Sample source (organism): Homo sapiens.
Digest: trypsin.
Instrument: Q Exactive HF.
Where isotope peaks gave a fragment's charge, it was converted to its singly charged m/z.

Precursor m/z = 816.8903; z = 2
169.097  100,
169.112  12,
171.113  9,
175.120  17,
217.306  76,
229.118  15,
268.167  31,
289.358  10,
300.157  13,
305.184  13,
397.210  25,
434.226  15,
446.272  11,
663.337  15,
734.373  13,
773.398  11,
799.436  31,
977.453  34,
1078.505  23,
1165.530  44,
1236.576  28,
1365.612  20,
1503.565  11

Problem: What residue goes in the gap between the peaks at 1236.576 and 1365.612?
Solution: For a gap of 129.036, the match is glutamate (E), with residue mass 129.043.

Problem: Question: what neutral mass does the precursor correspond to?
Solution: First m/z − 1.00728, then × 2: 1631.766 Da.

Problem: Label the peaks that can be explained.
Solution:
mz,ion
305.18,y3
434.23,y4
663.34,y6
734.37,y7
977.45,y10
1078.51,y11
1165.53,y12
1236.58,y13
1365.61,y14
169.10,b2
268.17,b3
397.21,b4
171.11,internal-AV
229.12,internal-VE
300.16,internal-AVE

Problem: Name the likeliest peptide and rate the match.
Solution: PAVEASTGGEATQETGK (99%)

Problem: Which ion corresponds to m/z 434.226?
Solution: The identity of the m/z 434.226 peak is y4: the last 4 residues (ETGK), charge 1+.

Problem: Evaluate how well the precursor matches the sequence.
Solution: The m/z calculates to 816.8892, so the error is +1.3 ppm.